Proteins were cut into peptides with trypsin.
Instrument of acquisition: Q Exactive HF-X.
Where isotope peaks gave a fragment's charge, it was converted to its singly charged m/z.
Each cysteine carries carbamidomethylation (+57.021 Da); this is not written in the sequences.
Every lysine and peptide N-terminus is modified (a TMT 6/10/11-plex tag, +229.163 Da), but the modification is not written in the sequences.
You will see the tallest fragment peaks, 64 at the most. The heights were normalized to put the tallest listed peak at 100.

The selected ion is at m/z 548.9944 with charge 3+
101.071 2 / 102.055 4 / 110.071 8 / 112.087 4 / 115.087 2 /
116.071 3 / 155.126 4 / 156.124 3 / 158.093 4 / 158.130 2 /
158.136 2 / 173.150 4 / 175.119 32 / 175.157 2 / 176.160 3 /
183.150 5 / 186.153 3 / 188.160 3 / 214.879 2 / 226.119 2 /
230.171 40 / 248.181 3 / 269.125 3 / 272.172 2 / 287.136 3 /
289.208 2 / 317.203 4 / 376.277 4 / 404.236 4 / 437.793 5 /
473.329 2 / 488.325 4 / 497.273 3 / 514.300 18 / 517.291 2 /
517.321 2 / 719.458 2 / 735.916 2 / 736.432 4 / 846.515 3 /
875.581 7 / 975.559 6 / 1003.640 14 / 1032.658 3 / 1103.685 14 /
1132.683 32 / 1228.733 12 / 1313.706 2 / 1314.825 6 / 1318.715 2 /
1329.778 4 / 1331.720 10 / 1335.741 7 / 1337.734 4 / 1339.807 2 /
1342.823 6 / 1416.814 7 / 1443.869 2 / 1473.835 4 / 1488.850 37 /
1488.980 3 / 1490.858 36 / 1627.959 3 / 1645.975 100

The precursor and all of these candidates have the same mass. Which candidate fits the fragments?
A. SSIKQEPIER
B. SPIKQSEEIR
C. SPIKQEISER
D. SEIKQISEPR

Choice A (SSIKQEPIER).

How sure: secure, 99%
Fragment matches: [(175.119, "y1 +R"), (514.300, "y4 +PIE"), (317.203, "b1 +S"), (404.236, "b2 +S"), (517.321, "b3 +I"), (437.793, "b4^2 +K"), (1228.733, "b7 +QEP"), (158.093, "y1-17"), (287.136, "y2-17"), (497.273, "y4-17"), (289.208, "a1"), (101.071, "Imm-Q"), (102.055, "Imm-E"), (112.087, "Imm-R-17"), (230.171, "tag ion")]